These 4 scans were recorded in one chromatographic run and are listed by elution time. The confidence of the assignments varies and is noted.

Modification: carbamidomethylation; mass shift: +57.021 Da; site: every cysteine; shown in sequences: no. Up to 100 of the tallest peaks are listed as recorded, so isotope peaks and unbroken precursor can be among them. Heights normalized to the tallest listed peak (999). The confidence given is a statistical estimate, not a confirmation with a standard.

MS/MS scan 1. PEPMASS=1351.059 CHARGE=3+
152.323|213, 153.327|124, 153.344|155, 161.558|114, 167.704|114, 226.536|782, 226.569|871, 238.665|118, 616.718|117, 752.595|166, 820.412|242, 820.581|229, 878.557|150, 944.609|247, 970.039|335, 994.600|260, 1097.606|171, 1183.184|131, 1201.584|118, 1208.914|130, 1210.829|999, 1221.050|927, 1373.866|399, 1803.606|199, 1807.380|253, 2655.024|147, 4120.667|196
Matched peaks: -
Interpretation: no peptide assigned

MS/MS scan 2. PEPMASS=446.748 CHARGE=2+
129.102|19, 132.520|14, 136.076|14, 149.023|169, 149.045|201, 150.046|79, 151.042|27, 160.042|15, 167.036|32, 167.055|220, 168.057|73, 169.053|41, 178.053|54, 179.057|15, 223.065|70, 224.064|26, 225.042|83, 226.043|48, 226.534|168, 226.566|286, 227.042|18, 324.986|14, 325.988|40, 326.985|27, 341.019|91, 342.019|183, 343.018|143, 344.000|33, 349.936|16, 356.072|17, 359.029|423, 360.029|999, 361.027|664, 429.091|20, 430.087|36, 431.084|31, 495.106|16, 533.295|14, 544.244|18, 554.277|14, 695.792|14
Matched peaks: -
Interpretation: unidentified

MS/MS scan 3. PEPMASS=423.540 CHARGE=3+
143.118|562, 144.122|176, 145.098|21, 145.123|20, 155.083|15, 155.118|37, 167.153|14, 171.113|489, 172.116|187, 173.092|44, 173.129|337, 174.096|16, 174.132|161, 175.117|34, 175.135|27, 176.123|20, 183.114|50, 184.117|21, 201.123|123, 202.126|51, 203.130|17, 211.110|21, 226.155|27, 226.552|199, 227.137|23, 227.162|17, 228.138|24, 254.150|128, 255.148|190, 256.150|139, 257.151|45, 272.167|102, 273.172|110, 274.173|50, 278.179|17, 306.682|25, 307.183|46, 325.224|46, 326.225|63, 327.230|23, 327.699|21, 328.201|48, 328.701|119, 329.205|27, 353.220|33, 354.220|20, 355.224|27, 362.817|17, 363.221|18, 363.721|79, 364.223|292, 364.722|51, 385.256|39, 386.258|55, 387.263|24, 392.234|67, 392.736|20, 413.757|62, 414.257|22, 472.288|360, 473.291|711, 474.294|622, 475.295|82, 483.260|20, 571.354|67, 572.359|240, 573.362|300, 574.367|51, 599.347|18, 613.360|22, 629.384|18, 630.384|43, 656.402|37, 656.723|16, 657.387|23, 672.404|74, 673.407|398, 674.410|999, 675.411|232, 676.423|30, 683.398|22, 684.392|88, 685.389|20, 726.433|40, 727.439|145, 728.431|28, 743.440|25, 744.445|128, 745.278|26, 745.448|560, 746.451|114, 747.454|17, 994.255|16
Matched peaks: -
Interpretation: no confident match

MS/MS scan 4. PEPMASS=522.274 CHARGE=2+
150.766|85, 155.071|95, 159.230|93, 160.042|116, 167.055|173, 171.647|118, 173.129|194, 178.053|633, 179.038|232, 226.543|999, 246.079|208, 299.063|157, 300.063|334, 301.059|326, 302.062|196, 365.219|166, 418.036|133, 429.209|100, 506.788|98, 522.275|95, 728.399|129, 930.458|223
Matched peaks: y3 365.219 | y6 728.399 | y8 930.458 | a2 173.129 | prec++ 522.275
Interpretation: LSDYSIFAK (85%)
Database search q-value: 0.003 | Protein: Trehalose synthase (ADP-glucose) (SAMN02745226_00050, A0A1M7RRU2)

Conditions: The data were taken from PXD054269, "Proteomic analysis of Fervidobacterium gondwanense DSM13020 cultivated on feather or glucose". The sample comes from Fervidobacterium gondwanense DSM 13020. Recorded for this sample: strain: DSM 13020; genome: CP126501. Proteins were subjected to digestion with trypsin. Spectra were acquired on Orbitrap Exploris 480.